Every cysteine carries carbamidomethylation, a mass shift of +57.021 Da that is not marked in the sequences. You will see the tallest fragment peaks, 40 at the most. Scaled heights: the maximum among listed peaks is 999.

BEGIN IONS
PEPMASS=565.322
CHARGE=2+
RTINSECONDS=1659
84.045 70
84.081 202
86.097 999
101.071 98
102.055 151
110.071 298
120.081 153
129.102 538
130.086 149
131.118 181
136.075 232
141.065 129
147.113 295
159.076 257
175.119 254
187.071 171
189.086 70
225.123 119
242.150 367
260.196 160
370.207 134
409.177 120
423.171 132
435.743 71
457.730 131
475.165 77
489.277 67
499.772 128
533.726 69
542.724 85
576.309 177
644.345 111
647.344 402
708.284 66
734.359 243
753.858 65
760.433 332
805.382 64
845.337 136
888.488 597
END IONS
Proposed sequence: IQQLASTNVR - very strong
Theoretical neutral mass: 1128.6251 Da
Matched intensity: 53%
Bonds covered: 6 of 9
Species: Nasonia vitripennis
Neutral mass: 1128.629 Da
Order not shown by the fragments: I1-Q2, T7-V9
Marked peaks: 175.119 y1 +R, 489.277 y4 +TNV, 576.309 y5 +S, 647.344 y6 +A, 760.433 y7 +L, 888.488 y8 +Q, 242.150 b2 +IQ, 370.207 b3 +Q, 435.743 y8-18(2+), 499.772 y9-18(2+), 225.123 b2-17, 141.065 internal AS-18, 159.076 internal AS, 189.086 internal ST, 84.045 imm Q-17, 86.097 imm L/I, 101.071 imm Q

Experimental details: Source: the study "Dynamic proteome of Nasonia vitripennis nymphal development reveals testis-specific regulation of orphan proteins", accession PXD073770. The biological source of the sample is Nasonia vitripennis. Proteolysis was carried out with trypsin. MS/MS acquired on Q Exactive HF.